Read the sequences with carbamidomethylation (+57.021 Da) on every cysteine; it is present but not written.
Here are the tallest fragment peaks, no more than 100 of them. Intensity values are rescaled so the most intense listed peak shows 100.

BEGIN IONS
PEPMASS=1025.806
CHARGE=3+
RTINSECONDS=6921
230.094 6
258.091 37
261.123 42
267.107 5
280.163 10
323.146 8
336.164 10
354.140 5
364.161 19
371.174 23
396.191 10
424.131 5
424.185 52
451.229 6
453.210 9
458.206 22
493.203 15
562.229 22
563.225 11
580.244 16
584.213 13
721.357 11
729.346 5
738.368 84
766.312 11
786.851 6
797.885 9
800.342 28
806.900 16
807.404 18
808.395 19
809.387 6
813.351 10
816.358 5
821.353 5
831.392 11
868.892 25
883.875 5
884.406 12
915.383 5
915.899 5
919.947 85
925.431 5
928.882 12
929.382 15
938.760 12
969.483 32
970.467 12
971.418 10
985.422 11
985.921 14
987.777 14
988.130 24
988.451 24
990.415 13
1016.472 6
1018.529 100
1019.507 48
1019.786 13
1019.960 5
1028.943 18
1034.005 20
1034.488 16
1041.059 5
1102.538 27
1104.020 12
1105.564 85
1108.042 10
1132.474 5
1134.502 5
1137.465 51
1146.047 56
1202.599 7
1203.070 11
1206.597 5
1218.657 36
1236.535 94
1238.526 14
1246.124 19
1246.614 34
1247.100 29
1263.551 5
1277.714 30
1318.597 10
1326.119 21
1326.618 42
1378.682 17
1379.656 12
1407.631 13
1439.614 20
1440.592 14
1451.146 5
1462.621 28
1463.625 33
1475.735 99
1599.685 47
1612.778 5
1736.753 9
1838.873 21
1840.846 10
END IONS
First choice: (carb)-AFYCSISHEVPEHPCISPLSGNVFER
Estimated confidence: 65%
Other possibilities: none
Measured neutral mass: 3074.396 Da
Annotated peaks: 230.094: int. PC-28, 258.091: int. PC, 267.107: int. HE, 354.140: int. SHE, 364.161: int. PEH, 371.174: int. PCI, 396.191: y7-17(2+), 451.229: y3, 453.210: int. SHEV, 458.206: int. PCIS, 721.357: y6, 738.368: y13(2+), 797.885: y14-18(2+), 806.900: y14(2+), 807.404: y14(2+) 13C, 808.395: y7, 919.947: y16(2+), 929.382: b15(2+), 969.483: y17(2+), 985.921: b16(2+), 1018.529: y9, 1019.786: prec-18(3+), 1034.005: y18(2+), 1102.538: y19(2+), 1105.564: y10, 1134.502: b19(2+), 1146.047: y20(2+), 1202.599: y21(2+), 1218.657: y11, 1246.124: y22(2+), 1263.551: b22(2+), 1326.119: y23(2+), 1326.618: y23(2+) 13C, 1378.682: y12, 1407.631: y24(2+), 1451.146: b25(2+), 1463.625: b12, 1475.735: y13, 1612.778: y14, 1838.873: y16

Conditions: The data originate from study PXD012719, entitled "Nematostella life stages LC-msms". Organism of origin: Nematostella vectensis. The study compares proteomes, especially toxin abundances, across life stages of the sea anemone Nematostella vectensis. Unfertilized eggs (4 replicates) were re-run separately from other stages to avoid carry-over of abundant adult toxins, and one adult female sample was re-run for comparability with the earlier dataset. Proteolytic enzyme: trypsin. Instrument: Q Exactive; fragmentation: HCD.